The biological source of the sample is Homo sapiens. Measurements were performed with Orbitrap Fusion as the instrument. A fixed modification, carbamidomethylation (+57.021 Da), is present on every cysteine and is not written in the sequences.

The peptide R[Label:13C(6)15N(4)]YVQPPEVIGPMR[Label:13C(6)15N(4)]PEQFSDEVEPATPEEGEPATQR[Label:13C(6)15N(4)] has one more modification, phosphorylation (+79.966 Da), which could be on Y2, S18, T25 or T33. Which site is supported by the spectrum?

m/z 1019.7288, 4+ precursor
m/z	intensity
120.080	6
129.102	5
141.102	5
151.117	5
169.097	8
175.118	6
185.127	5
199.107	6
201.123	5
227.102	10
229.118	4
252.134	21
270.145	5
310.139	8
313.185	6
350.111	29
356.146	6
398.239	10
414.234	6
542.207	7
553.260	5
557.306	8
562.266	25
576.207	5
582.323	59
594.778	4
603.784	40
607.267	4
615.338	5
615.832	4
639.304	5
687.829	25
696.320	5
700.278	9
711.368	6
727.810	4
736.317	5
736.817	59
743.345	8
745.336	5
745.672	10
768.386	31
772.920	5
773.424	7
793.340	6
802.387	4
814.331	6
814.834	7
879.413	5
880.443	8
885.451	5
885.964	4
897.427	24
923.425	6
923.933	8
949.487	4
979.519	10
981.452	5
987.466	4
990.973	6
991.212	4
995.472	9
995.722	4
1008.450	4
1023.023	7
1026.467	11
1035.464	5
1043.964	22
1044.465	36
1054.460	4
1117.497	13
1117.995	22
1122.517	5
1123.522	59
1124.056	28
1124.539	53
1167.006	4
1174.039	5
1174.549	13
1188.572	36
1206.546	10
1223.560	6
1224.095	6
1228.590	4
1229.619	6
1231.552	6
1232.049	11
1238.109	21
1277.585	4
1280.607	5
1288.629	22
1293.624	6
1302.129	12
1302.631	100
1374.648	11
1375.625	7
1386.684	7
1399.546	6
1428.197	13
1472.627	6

T25 bears the modification, and the peptide is R[Label:13C(6)15N(4)]YVQPPEVIGPMR[Label:13C(6)15N(4)]PEQFSDEVEPAT[Phospho]PEEGEPATQR[Label:13C(6)15N(4)]. Looking at y13^2 at 736.817, b20^2 at 1188.572 and b22^2 at 1302.631, the match is with T25, not with S18. y5 at 582.323, y7 at 768.386 and y10 at 1123.522 can be explained by T25 but not by T33. Ion(s) y13^2 at 736.817, b20^2 at 1188.572 and b22^2 at 1302.631: match for T25, no match for Y2.

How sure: 99%
Matched peaks:
Imm-F	120.080
internal PA-CO	141.102
internal PA	169.097
y1	185.127
y3-NH3^2	199.107
internal EV-CO	201.123
internal PE	227.102
internal EV	229.118
internal PAT-H2O	252.134
internal PAT	270.145
y2	313.185
internal PAT[Phospho]	350.111
internal PEE	356.146
y3	414.234
internal PEEGE	542.207
y10-H2O^2	553.260
b4	557.306
y10^2	562.266
internal PAT[Phospho]PE	576.207
y5	582.323
y11-H3PO4^2	603.784
b11-NH3^2	615.338
b11-NH3^2 13C	615.832
y12-H3PO4^2	639.304
y13-H3PO4^2	687.829
y6	711.368
y13-H2O^2	727.810
y13^2	736.817
y7	768.386
y8-H2O	879.413
b7	880.443
b15^2	885.451
b15^2 13C	885.964
y8	897.427
y17-H3PO4^2	923.933
b16^2	949.487
b8	979.519
y9-H2O	1008.450
b17^2	1023.023
y9	1026.467
b29^3	1122.517
y10	1123.522
b19^2	1124.056
b19^2 13C	1124.539
b20^2	1188.572
y11-H3PO4	1206.546
b21^2	1238.109
y12-H3PO4	1277.585
b22-H2O^2	1293.624
b22^2	1302.631
y13-H3PO4	1374.648
b24^2	1386.684
b25-H3PO4^2	1428.197
y13	1472.627